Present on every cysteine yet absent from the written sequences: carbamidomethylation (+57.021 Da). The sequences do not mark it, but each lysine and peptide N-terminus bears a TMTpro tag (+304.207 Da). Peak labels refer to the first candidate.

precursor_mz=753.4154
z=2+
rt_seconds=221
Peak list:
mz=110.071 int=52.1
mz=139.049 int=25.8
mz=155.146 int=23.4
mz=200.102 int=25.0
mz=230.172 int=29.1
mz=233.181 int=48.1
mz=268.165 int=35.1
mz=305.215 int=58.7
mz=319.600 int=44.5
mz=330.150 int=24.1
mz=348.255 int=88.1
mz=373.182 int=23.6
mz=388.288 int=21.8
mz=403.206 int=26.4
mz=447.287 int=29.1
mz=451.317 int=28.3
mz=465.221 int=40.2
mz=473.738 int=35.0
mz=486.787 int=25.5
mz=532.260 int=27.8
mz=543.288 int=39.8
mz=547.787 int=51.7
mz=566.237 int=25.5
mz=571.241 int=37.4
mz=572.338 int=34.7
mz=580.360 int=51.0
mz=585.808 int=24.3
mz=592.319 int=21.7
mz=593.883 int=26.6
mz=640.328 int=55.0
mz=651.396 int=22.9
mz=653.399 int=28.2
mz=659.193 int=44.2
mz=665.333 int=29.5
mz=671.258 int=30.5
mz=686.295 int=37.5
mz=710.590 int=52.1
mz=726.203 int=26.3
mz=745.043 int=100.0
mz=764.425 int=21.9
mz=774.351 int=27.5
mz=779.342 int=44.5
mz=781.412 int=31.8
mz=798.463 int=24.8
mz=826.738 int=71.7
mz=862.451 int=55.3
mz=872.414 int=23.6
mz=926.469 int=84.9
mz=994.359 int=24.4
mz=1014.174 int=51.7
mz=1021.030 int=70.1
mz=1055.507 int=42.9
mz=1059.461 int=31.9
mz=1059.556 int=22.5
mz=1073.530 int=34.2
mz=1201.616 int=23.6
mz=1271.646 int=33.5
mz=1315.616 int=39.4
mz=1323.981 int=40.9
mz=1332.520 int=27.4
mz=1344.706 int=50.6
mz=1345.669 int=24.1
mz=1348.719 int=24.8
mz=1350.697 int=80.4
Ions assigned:
whole tag	305.215
a(1)	348.255
b(2)	447.287
y(1)	451.317
y(2)	580.360
y(3)	651.396
y(4)	798.463
b(6)	926.469
b(7)	1055.507
Peptide: AATCFAEK, probability 0.99
Share of listed intensity explained: 18%; Cleavages seen: 5 of 7; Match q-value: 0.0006; Source protein: Starch-binding domain-containing protein 1 (STBD1, O95210); Residues: 165-172; Species: Homo sapiens; Order not shown by the fragments: A1-A2, T3-C4

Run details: Sampled organism(s): Homo sapiens. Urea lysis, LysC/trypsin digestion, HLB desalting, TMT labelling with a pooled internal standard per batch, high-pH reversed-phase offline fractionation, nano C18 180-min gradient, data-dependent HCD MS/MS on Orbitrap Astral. Conditions of this sample: run type: fraction series; material: spinal cord tissue; extract: high-pH reversed-phase peptide fraction; fraction: 87. Proteolysis was carried out with trypsin. Fragmentation: HCD; instrument: Orbitrap Astral.